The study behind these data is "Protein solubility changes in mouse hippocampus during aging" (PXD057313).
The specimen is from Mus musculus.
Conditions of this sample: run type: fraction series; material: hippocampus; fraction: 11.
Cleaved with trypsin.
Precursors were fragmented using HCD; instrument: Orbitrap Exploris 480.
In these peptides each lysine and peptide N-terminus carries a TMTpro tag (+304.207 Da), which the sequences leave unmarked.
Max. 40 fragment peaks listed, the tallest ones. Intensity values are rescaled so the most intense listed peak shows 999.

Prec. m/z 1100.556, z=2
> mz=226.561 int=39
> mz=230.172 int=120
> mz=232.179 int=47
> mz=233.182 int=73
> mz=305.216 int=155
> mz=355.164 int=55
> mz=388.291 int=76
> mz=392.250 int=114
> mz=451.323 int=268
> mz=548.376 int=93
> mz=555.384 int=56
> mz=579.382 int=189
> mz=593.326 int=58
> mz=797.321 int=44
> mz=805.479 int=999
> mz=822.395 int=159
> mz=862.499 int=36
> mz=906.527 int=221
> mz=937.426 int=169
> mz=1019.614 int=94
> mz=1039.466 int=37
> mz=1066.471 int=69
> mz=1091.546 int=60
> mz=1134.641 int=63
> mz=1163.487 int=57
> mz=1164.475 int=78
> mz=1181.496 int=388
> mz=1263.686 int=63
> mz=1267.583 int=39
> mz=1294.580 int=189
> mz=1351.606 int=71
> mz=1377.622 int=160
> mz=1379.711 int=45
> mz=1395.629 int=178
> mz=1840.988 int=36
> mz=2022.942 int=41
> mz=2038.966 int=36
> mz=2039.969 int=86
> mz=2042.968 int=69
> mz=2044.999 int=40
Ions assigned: 451.32 -> y1 +K | 579.38 -> y2 +Q | 805.48 -> y4 +PE | 906.53 -> y5 +T | 1019.61 -> y6 +L | 1134.64 -> y7 +D | 1263.69 -> y8 +E | 392.25 -> b1 +S | 593.33 -> b3 +SN | 822.40 -> b5 +ND | 937.43 -> b6 +D | 1066.47 -> b7 +E | 1181.50 -> b8 +D | 1294.58 -> b9 +L | 1395.63 -> b10 +T | 1163.49 -> b8-H2O | 1164.48 -> b8-NH3 | 1377.62 -> b10-H2O | 1091.55 -> precursor-H2O^2 | 355.16 -> int(PEQ) | 305.22 -> intact tag
Proposed peptide: SSNNDDEDLTPEQK
Confidence: 0.99
Alternatives: none found
PTMs: only the fixed ones; Molecular formula: C78[13C]14H148N20[15N]4O37; Calculated monoisotopic mass: 2199.0788 Da; Share of listed intensity explained: 78%; Backbone bonds with an ion: 10 of 13; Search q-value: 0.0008; Protein match: Transcription factor 4 (Tcf4, Q60722); Species: Mus musculus; Neutral mass: 2199.097 Da; Residues the ladder does not order: S2-N3, N4-D5, P11-E12